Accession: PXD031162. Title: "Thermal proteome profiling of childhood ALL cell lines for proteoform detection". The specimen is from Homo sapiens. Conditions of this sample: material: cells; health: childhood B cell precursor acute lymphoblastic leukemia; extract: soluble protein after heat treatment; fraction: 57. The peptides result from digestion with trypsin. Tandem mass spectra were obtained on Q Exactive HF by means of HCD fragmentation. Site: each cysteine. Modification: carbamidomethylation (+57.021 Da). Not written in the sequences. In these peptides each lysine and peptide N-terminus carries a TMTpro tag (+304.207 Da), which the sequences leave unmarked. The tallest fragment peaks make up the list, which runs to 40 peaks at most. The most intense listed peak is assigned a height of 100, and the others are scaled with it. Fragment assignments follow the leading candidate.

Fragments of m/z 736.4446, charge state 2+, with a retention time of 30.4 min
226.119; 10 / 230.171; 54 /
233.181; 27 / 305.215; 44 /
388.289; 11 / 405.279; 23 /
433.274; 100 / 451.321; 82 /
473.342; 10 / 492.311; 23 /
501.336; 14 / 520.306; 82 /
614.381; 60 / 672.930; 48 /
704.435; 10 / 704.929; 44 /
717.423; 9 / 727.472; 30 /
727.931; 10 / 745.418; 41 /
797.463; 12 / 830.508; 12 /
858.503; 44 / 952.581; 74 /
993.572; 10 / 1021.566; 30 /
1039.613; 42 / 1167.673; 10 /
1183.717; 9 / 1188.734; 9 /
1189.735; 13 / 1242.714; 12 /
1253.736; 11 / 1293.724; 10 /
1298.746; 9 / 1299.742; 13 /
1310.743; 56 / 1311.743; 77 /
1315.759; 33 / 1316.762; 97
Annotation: [(451.321, "y1"), (614.381, "y2"), (727.472, "y3"), (952.581, "y5"), (1039.613, "y6"), (433.274, "b1"), (520.306, "b2"), (745.418, "b4"), (858.503, "b5"), (1021.566, "b6"), (405.279, "a1"), (492.311, "a2"), (717.423, "a4"), (830.508, "a5"), (993.572, "a6"), (727.931, "p-NH3^2+"), (226.119, "internal PQ"), (305.215, "intact tag")]
Top hit: QSPQLYK
Assignment confidence: very high
Calculated mass: 1470.8692 Da; Precursor mass error: +3.7 ppm; Intensity explained: 55%; Precursor neutral mass: 1470.875 Da; Order taken from the database: P3-Q4